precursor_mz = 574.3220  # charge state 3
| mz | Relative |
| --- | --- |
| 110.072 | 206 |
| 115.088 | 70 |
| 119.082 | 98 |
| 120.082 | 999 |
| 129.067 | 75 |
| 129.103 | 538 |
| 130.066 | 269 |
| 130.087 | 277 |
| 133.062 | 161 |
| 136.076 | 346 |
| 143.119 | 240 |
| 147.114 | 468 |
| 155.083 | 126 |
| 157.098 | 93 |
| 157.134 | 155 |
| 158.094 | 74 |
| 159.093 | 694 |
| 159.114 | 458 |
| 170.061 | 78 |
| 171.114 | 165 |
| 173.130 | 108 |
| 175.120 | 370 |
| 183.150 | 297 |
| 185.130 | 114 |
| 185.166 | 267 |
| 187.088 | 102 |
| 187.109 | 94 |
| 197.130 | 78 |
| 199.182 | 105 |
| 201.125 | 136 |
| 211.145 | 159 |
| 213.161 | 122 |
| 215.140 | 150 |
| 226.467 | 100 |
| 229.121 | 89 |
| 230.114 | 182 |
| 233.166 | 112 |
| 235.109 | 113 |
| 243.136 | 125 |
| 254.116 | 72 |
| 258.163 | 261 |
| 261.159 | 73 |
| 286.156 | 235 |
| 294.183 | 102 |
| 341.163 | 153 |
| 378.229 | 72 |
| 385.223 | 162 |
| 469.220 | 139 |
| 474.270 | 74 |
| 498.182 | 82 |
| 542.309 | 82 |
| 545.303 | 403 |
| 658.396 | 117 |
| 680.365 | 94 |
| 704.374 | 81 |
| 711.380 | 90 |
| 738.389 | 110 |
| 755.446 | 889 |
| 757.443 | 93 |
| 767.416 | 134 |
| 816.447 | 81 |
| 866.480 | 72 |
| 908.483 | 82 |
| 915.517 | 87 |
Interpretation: WVVLPGWQPIAGLER [confident, 99%]
Modified residues: none
Formula: C83H125N21O19
Calculated monoisotopic mass: 1719.9461 Da
Error: -1.1 ppm
Intensity explained: 31%
Bonds covered: 7 of 14
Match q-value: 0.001
Precursor neutral mass: 1719.944 Da
Order taken from the database: W1-V2, L4-Q8, G12-E14
Peak annotations:
y1	175.12
y4	474.27
y5	545.30
y6	658.40
y7	755.45
y7++	378.23
b2	286.16
b3	385.22
y1-NH3	158.09
y4-NH3++	229.12
y8-NH3	866.48
a2	258.16
internal PGW	341.16
internal PGWQ	469.22
imm W	159.09

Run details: Proteins were cut into peptides with trypsin. Precursors were fragmented using HCD.